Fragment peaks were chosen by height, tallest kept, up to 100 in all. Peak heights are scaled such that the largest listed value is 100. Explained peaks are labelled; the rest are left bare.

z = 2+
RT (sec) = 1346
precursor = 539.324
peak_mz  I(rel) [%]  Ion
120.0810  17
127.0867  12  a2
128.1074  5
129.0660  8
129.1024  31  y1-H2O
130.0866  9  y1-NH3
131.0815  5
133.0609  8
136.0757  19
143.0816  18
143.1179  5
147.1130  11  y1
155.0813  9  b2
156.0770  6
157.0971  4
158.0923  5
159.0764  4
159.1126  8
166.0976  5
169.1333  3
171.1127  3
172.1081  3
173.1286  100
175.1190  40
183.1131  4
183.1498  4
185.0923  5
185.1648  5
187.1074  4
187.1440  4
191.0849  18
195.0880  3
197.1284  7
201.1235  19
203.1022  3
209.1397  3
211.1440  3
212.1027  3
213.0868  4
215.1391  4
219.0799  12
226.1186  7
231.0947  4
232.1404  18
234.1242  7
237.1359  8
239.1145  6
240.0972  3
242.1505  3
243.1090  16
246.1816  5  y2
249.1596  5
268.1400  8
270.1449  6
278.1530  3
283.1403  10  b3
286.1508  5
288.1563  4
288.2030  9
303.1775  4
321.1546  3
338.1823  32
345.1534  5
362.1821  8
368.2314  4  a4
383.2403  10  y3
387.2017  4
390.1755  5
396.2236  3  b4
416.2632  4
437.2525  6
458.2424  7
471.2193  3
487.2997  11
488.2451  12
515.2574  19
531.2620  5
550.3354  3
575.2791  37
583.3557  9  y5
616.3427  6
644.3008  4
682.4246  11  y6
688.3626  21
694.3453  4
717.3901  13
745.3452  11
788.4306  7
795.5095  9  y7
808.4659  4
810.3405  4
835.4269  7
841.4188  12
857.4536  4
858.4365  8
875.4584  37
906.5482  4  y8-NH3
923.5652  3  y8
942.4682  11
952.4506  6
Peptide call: GPQLVTVHVK (prob. 90%)
Modified residues: none | Chemical formula: C49H84N14O13 | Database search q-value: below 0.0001

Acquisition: The analysed material came from Mus musculus. Experimental condition: material: kidney mitochondrial membranes; genotype: wild type; health: healthy; time: age 4-5 weeks. The proteins had been digested by trypsin. Fragmentation was carried out by HCD, with Q Exactive HF as the instrument.